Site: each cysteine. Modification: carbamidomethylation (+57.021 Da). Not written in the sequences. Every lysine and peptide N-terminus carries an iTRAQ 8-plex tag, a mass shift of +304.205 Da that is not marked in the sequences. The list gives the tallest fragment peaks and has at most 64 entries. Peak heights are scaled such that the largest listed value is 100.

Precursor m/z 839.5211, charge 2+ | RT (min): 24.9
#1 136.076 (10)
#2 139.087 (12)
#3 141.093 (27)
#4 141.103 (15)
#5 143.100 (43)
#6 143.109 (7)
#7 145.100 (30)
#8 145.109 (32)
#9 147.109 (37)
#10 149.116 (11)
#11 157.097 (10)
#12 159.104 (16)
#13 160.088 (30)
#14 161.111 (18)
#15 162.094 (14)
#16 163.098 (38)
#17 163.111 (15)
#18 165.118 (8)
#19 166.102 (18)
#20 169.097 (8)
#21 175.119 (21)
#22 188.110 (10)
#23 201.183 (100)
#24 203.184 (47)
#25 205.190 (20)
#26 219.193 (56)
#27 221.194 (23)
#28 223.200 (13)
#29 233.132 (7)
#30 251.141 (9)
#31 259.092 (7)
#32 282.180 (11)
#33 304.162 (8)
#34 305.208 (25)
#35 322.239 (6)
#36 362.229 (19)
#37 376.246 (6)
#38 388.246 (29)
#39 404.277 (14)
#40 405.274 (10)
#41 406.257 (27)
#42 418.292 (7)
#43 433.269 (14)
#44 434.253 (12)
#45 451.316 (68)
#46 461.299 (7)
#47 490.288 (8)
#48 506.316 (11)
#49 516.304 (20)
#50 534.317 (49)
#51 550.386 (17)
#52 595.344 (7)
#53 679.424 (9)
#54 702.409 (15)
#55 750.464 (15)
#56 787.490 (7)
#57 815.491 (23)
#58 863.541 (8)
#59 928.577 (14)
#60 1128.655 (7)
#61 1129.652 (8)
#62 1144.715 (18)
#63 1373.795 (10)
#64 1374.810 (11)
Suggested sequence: TQPALIAEVK
Posterior probability: 0.99
Alternatives: n/a
Formula: C62[13C]14H132N18[15N]2O21
Precursor error: -0.6 ppm
Share of listed intensity explained: 27%
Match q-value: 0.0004
Protein: Indole-3-glycerol phosphate synthase (trpC, B0JTM2)
Residues: 77-86
Taxon: Microcystis aeruginosa
Measured neutral mass: 1677.028 Da
Peak assignments:
282.180	internal PAL
406.257	b1
451.316	y1
506.316	a2
516.304	b2-H2O
534.317	b2
550.386	y2
595.344	internal PALIAE
679.424	y3
702.409	b4
750.464	y4
787.490	a5
815.491	b5
863.541	y5
928.577	b6
1128.655	b8
1129.652	b8 M+1
1144.715	y8

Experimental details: Derived from Microcystis aeruginosa. The sample was digested using trypsin. The spectra come from Q Exactive HF, and fragmentation was by HCD.